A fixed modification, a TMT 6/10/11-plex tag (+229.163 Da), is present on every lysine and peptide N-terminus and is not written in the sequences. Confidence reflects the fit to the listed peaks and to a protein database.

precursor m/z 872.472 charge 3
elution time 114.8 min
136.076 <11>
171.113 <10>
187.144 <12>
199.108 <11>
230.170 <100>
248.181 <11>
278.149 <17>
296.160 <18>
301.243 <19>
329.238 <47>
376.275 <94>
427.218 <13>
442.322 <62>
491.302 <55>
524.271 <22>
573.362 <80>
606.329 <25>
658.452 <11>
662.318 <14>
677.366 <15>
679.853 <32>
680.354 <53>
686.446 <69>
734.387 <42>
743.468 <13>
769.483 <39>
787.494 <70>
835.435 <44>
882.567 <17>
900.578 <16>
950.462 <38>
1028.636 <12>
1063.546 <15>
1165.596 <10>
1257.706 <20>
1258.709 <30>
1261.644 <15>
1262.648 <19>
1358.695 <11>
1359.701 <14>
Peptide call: VLMLTLQNDPPTLDTGADDK
How sure: 0.99
Modifications: only the fixed ones
Formula: C108[13C]8H193N25[15N]2O38S
Calculated monoisotopic mass: 2614.3930 Da
Share of listed intensity explained: 94%
Protein's organism: Drosophila melanogaster
Precursor neutral mass: 2614.394 Da
Order taken from the database: N8-D9, P11-T12
Peak assignments:
- 171.113: internal-PT-CO
- 199.108: internal-PT
- 230.170: whole tag
- 278.149: internal-PPT-H2O
- 296.160: internal-PPT
- 301.243: a1
- 329.238: b1
- 376.275: y1
- 427.218: internal-PTLD
- 442.322: b2
- 491.302: y2
- 524.271: internal-PPTLD
- 573.362: b3
- 606.329: y3
- 658.452: a4
- 677.366: y4
- 679.853: y11 2+
- 680.354: y11 2+ iso1
- 686.446: b4
- 734.387: y5
- 769.483: b5-H2O
- 787.494: b5
- 835.435: y6
- 882.567: b6-H2O
- 900.578: b6
- 950.462: y7
- 1028.636: b7
- 1063.546: y8
- 1257.706: b9
- 1258.709: b9 iso1
- 1261.644: y10
- 1262.648: y10 iso1
- 1358.695: y11
- 1359.701: y11 iso1

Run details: The biological source of the sample is Drosophila melanogaster. Protein cleavage by trypsin. Measured on Orbitrap Fusion (HCD).